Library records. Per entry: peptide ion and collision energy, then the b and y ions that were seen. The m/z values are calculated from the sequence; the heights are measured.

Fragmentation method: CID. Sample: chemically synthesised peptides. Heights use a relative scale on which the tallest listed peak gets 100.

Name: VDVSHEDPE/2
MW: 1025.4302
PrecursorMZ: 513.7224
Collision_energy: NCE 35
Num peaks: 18
215.103 7 b2
245.113 53 y2
313.624 2 y5++
314.171 3 b3
360.140 2 y3
391.669 2 b7++
406.675 13 y7++
440.196 17 b8++
464.188 15 y8++
489.183 9 y4
538.262 2 b5
626.242 3 y5
667.305 4 b6
713.274 60 y6
782.332 100 b7
812.342 17 y7
879.384 11 b8
927.369 7 y8

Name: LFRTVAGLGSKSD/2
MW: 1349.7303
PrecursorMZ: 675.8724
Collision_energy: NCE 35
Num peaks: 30
221.077 2 y2
332.169 4 y7++
349.172 6 y3
367.688 2 y8++
373.221 1 b7++
417.261 6 b3
429.763 2 b8++
436.204 5 y4
458.274 2 b9++
467.746 1 y10++
493.225 17 y5
501.790 4 b10++
518.309 3 b4
545.796 10 y11++
565.838 11 b11++
606.309 3 y6
609.354 100 b12++
617.377 21 b5
619.330 12 y12++
663.331 7 y7
688.414 22 b6
734.368 9 y8
745.436 11 b7
833.436 3 y9
858.520 63 b8
915.541 26 b9
934.484 5 y10
1002.573 50 b10
1090.585 4 y11
1130.668 8 b11

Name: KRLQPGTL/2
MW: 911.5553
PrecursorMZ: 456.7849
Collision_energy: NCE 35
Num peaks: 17
132.102 1 y1
233.150 10 y2
285.203 8 b2
290.171 2 y3
312.203 3 b5++
340.714 13 b6++
387.224 67 y4
391.238 63 b7++
392.737 5 y7++
398.287 8 b3
515.282 12 y5
526.346 100 b4
623.399 3 b5
628.366 6 y6
680.420 15 b6
781.468 5 b7
784.468 3 y7

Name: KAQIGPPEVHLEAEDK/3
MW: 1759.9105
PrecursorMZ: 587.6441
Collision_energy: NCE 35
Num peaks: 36
200.139 5 b2
262.140 32 y2
298.182 1 b6++
328.198 3 b3
346.708 2 b7++
391.182 2 y3
421.206 33 y7++
441.282 13 b4
460.764 1 b9++
462.219 13 y4
470.740 63 y8++
498.303 11 b5
529.293 22 b10++
535.262 10 y9++
591.262 3 y5
595.356 2 b6
632.314 39 y11++
650.356 16 b12++
660.825 34 y12++
685.875 18 b13++
692.409 2 b7
704.346 39 y6
717.367 33 y13++
750.396 100 b14++
781.396 7 y14++
807.910 40 b15++
816.915 57 y15++
821.452 43 b8
841.405 20 y7
920.520 22 b9
940.473 5 y8
1057.579 1 b10
1069.516 2 y9
1166.569 6 y10
1263.622 3 y11
1320.643 3 y12

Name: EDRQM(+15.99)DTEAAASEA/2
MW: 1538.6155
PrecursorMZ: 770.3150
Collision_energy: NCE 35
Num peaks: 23
245.077 1 b2
306.130 15 y3
377.167 8 y4
448.204 9 y5
511.198 3 b8++
519.241 11 y6
529.237 4 b4
546.717 3 b9++
582.235 12 b10++
617.754 32 b11++
648.284 7 y7
661.270 20 b12++
676.272 7 b5
725.791 100 b13++
749.331 15 y8
791.299 4 b6
864.358 1 y9
892.346 7 b7
1021.389 19 b8
1092.426 21 b9
1163.463 33 b10
1234.500 49 b11
1321.532 9 b12

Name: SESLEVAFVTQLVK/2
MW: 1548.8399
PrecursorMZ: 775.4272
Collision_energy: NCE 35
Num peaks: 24
246.181 3 y2
304.114 3 b3
359.265 11 y3
417.198 2 b4
487.324 36 y4
546.241 11 b5
588.372 59 y5
645.309 22 b6
667.390 2 y12++
687.440 41 y6
716.346 29 b7
731.911 2 y13++
834.508 92 y7
863.415 19 b8
905.545 100 y8
962.483 32 b9
1004.614 47 y9
1063.531 33 b10
1133.656 29 y10
1191.589 13 b11
1246.741 5 y11
1304.673 18 b12
1333.773 6 y12
1403.742 63 b13

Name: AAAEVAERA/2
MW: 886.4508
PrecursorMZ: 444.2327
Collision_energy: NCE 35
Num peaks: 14
143.081 7 b2
214.119 11 b3
246.156 14 y2
343.161 28 b4
373.196 34 y7++
375.199 47 y3
399.709 100 b8++
408.714 6 y8++
513.267 15 b6
545.304 55 y5
642.309 9 b7
674.347 23 y6
745.384 29 y7
798.410 3 b8

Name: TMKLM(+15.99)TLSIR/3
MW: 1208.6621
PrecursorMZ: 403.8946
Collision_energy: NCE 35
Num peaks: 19
175.119 4 y1
233.095 17 b2
244.663 4 y4++
288.203 5 y2
295.187 3 y5++
311.159 8 b5++
361.682 11 b6++
368.705 4 y6++
375.235 77 y3
418.224 8 b7++
425.247 3 y7++
461.740 4 b8++
474.274 4 b4
488.319 13 y4
489.294 100 y8++
554.815 37 y9++
589.367 11 y5
621.310 4 b5
722.358 9 b6

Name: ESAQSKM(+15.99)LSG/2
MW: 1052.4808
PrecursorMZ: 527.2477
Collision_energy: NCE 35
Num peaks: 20
163.071 13 y2
217.082 6 b2
276.155 6 y3
288.119 4 b3
383.692 10 y7++
389.674 4 b7++
416.178 11 b4
419.210 16 y8++
423.191 13 y4
446.216 24 b8++
462.726 7 y9++
489.732 100 b9++
503.210 10 b5
551.286 19 y5
631.305 4 b6
638.318 44 y6
766.376 11 y7
778.340 10 b7
837.413 13 y8
891.424 34 b8

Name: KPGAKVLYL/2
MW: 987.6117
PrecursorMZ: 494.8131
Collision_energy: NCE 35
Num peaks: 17
226.155 12 b2
295.165 31 y2
318.210 3 y5++
347.734 19 b7++
353.729 1 y6++
354.214 12 b4
382.239 10 y7++
408.249 4 y3
429.266 100 b8++
430.766 46 y8++
482.309 4 b5
581.377 7 b6
635.413 2 y5
694.461 33 b7
763.471 17 y7
857.524 9 b8
860.524 49 y8

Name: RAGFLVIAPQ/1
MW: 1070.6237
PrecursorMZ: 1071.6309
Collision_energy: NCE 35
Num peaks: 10
315.166 3 y3
428.250 2 y4
432.235 9 b4
527.319 4 y5
545.319 18 b5
644.388 33 b6
757.472 63 b7
828.509 100 b8
844.493 2 y8
925.562 72 b9

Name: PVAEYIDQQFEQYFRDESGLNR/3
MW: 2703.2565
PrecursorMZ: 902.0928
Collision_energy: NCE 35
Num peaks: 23
268.166 1 b3
397.208 4 b4
546.299 3 y5
547.273 3 y9++
560.271 6 b5
628.805 6 y10++
673.356 5 b6
675.342 5 y6
692.834 5 y11++
757.355 5 y12++
788.383 6 b7
790.369 2 y7
830.889 11 y13++
958.948 23 y15++
1015.468 2 b16++
1016.461 51 y16++
1044.500 2 b9
1073.003 46 y17++
1154.535 47 y18++
1219.056 27 y19++
1254.575 100 y20++
1304.109 8 y21++
1320.611 1 b11

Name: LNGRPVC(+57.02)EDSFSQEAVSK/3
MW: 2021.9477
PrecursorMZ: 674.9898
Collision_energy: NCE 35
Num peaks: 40
228.134 5 b2
234.145 15 y2
331.179 2 y6++
333.213 9 y3
374.695 4 y7++
399.208 5 b7++
404.250 10 y4
441.257 10 b4
448.230 10 y8++
463.729 11 b8++
491.746 5 y9++
521.243 26 b9++
533.293 16 y5
538.310 2 b5
549.259 3 y10++
564.759 40 b10++
613.780 2 y11++
637.378 22 b6
638.293 64 b11++
661.352 25 y6
681.809 3 b12++
693.796 14 y12++
745.838 7 b13++
748.384 93 y7
791.856 20 y14++
797.409 5 b7
810.360 13 b14++
845.878 25 b15++
869.907 5 y15++
895.452 80 y8
898.418 100 y16++
926.451 6 b8
938.928 16 b17++
955.439 41 y17++
982.484 25 y9
1041.478 8 b9
1097.511 19 y10
1128.510 4 b10
1226.554 4 y11
1275.579 2 b11

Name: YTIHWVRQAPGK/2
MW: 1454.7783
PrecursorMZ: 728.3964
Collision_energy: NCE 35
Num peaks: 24
265.118 2 b2
301.187 45 y3
372.224 6 y4
471.269 4 y8++
500.283 7 y5
515.261 23 b4
539.799 70 y9++
542.788 8 b8++
578.307 36 b9++
596.341 33 y10++
626.833 9 b10++
646.865 14 y11++
655.344 20 b11++
656.384 40 y6
701.341 21 b5
755.452 46 y7
800.409 13 b6
941.532 78 y8
956.510 10 b7
1078.590 26 y9
1084.569 11 b8
1155.606 100 b9
1191.675 3 y10
1309.680 2 b11